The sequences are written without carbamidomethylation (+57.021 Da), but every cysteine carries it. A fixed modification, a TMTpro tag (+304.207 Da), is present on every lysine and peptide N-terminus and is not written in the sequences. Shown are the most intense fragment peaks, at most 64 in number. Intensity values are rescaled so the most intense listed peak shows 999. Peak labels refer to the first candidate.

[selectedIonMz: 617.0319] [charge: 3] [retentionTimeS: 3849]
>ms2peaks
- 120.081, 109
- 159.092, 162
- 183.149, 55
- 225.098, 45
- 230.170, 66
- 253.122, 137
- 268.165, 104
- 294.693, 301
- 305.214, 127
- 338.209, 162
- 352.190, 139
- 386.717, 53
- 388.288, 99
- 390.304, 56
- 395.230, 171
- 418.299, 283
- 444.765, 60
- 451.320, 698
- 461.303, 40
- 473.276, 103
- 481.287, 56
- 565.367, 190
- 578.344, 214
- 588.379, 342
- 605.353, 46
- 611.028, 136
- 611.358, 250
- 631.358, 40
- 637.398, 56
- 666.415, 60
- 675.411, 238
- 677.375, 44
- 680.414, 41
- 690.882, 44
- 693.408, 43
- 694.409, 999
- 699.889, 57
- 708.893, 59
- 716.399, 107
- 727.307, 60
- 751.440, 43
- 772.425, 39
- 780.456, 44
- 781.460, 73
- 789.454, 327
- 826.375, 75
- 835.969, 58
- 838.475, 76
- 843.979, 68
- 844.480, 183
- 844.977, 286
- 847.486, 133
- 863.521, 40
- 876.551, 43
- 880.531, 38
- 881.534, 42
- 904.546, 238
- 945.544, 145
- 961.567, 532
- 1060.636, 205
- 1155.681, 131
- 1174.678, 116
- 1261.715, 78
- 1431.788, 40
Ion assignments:
  451.320 y1
  588.379 y2
  294.693 y2²⁺
  675.411 y3
  338.209 y3²⁺
  789.454 y4
  395.230 y4²⁺
  444.765 y5²⁺
  945.544 y6
  473.276 y6²⁺
  1155.681 y8
  578.344 y8²⁺
  1431.788 y10
  716.399 y10²⁺
  418.299 b1
  565.367 b2
  694.409 b3
  904.546 b5
  961.567 b6
  1060.636 b7
  1174.678 b8
  1261.715 b9
  699.889 b10²⁺
  772.425 y4-NH3
  386.717 y4-NH3²⁺
  690.882 b10-H2O²⁺
  390.304 a1
  666.415 a3
  876.551 a5
  611.028 prec-H2O³⁺
  611.358 prec-NH3³⁺
  225.098 int(SH)
  268.165 int(PLG)
  120.081 imm(F)
  305.214 intact tag
Proposed peptide: IFEPLGVNSHK, probability 0.99
Elemental formula: C73[13C]14H139N17[15N]4O22
Monoisotopic mass: 1848.0755 Da
Precursor mass error: -0.9 ppm
Explained intensity: 75%
Bond coverage: 9 of 10
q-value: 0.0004
Protein's organism: Mus musculus
Cleavage: one end was not made by the enzyme
Order not shown by the fragments: P4-L5

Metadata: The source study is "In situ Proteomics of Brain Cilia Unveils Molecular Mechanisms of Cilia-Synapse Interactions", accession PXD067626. organism=Mus musculus. Experimental condition: extract: streptavidin-enriched biotinylated proteins; fraction: fraction 9. The digestion used trypsin. Fragment ions were generated by HCD.